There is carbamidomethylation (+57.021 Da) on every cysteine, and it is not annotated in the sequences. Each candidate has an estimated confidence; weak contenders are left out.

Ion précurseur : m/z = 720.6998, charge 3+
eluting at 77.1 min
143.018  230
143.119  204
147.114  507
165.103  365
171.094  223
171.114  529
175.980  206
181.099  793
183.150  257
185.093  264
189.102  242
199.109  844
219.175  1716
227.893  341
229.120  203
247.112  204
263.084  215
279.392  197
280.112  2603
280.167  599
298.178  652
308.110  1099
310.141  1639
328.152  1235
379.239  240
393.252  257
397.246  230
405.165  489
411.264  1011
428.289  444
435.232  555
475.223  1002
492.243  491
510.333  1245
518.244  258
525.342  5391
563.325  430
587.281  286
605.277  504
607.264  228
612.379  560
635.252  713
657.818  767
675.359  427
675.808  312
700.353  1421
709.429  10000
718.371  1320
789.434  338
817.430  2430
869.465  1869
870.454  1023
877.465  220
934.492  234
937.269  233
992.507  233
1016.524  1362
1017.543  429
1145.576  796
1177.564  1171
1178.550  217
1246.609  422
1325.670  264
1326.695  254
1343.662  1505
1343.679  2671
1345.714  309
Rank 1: CFPLSLVPTEFCPSPPALK
Probability correct: 99%
Other contenders: nothing close
Mods: only the fixed ones | Formula: C100H154N22O27S2 | Monoisotopic mass: 2159.0795 Da | Mass error: -0.9 ppm | Bond coverage: 15 of 18 | From protein: Complement component C7 (C7, P10643) | Species: Homo sapiens | Neutral mass: 2159.078 Da | Peptide ends: one end was not made by the enzyme | Order taken from the database: C1-F2, P16-L18
Fragment ions:
147.114 y1
171.114 int. PT-CO
181.099 int. PT-H2O
185.093 int. PS
199.109 int. PT
280.112 a2
298.178 y6-NH3^2
308.110 b2
310.141 int. PTE-H2O
328.152 int. PTE
379.239 int. PPAL
397.246 int. SLVP
405.165 b3
411.264 y4-NH3
428.289 y4
435.232 y8^2
475.223 int. PTEF
510.333 int. PLSLV
518.244 b4
525.342 y5
563.325 int. PSPPAL
605.277 b5
612.379 y6
635.252 int. PTEFC
700.353 b6-H2O
709.429 y7
718.371 b6
789.434 a7
817.430 b7
869.465 y8
1016.524 y9
1145.576 y10
1246.609 y11
1325.670 y12-H2O
1343.662 y12

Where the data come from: The sample was sourced from Homo sapiens. Sample details: material: laser-microdissected glomeruli (FFPE kidney biopsy); clinical group: dense deposit disease. Cleavage enzyme: trypsin.